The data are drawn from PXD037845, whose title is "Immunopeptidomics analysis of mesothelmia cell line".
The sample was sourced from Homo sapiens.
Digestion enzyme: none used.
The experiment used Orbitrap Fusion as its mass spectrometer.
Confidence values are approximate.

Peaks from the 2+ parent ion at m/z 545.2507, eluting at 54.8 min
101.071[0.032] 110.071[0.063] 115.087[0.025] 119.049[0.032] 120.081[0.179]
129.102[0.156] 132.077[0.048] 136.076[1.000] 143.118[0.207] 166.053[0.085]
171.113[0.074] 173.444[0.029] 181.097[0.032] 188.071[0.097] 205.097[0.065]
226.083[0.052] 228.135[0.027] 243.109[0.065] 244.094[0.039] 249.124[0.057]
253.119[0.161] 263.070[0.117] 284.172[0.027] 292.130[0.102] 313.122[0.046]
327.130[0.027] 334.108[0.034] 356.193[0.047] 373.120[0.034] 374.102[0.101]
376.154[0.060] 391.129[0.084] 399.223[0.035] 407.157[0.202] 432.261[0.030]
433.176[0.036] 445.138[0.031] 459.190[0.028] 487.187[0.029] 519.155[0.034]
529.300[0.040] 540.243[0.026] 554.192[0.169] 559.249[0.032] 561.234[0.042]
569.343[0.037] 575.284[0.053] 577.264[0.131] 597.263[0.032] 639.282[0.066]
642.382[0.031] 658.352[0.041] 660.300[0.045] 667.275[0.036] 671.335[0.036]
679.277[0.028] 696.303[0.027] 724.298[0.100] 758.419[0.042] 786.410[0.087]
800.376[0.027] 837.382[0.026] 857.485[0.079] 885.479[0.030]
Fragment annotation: y2 +YA 253.119 | b2 +AV 171.113 | b5 +YQD 577.264 | b6 +M(+15.99) 724.298 | b7 +I 837.382 | b5-H2O 559.249 | b6-CH4SO 660.300 | a2 143.118 | a6 696.303 | internal DM(+15.99)I 376.154 | internal QDM(+15.99) 391.129 | internal YQD 407.157 | internal YQDM(+15.99) 554.192 | imm(Q) 101.071 | imm(Y) 136.076
Peptide call: AVYQDM(+15.99)IYA
Assignment confidence: 95%
Modifications: oxidation on M6 | Molecular formula: C49H72N10O16S | Theoretical neutral mass: 1088.4848 Da | Explained intensity: 48% | From protein: Kelch-like protein 20 (KLHL20, Q9Y2M5) | Location: 503-511 | Organism: Homo sapiens